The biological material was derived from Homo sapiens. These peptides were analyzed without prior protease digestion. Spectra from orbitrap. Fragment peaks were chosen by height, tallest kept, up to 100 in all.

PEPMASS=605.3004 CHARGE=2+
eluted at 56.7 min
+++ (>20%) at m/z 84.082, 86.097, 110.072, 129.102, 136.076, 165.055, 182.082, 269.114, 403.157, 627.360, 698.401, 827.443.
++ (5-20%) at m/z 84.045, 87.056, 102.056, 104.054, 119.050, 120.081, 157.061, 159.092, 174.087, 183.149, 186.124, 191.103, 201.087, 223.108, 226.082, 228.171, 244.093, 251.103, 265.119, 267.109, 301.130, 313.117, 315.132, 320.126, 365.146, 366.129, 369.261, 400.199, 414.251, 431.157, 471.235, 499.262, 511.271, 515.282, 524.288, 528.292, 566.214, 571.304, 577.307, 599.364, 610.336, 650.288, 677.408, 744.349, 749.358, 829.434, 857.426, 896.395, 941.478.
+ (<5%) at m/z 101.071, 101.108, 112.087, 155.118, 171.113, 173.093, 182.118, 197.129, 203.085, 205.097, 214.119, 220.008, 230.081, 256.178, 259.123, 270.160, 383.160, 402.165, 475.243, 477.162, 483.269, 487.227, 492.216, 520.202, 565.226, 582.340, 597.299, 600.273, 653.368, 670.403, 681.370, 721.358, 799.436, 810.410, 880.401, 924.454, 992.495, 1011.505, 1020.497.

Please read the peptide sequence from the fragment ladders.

In neutral form, the 2+ precursor at m/z 605.3004 has a mass of 1208.586 Da.

y ions, from the C-terminus, starting at water plus a proton (19.018):
y1 182.082: +163.064 = Y
y2 269.114: +87.032 = S
y3 383.160: +114.046 = N
Mass difference, last y ion to MH+: 826.43 = an unassigned stretch

b series, read from the N-terminus, beginning at a proton (1.007):
b2 228.171: +227.164 = possibly K + V (order not shown)
b3 414.251: +186.080 = W
b4 528.292: +114.041 = N
b5 627.360: +99.068 = V
b6 698.401: +71.041 = A
b7 827.443: +129.042 = E
b8 941.478: +114.035 = N
Between the last b ion and the whole peptide (MH+ - H2O): 250.10 = possibly S + Y (order not shown)

These singly charged ions give only part of the sequence: (227.164 Da)WNVAENSY.

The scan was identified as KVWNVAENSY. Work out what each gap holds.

- KV: calculated 227.163, observed 227.164
Total: 1208.583 Da calculated, 1208.586 Da from the precursor.

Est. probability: 99%
Labelled peaks: 182.082 y1 +Y; 269.114 y2 +S; 383.160 y3 +N; 228.171 b2 +KV; 414.251 b3 +W; 528.292 b4 +N; 627.360 b5 +V; 698.401 b6 +A; 827.443 b7 +E; 941.478 b8 +N; 251.103 y2-H2O; 365.146 y3-H2O; 366.129 y3-NH3; 565.226 y5-H2O; 566.214 y5-NH3; 511.271 b4-NH3; 610.336 b5-NH3; 681.370 b6-NH3; 810.410 b7-NH3; 924.454 b8-NH3; 101.108 a1; 599.364 a5; 670.403 a6; 315.132 int(AEN); 400.199 int(VWN); 402.165 int(AENS); 471.235 int(WNVA); 84.045 imm(E-H2O); 84.082 imm(K-NH3); 87.056 imm(N); 102.056 imm(E); 136.076 imm(Y); 159.092 imm(W)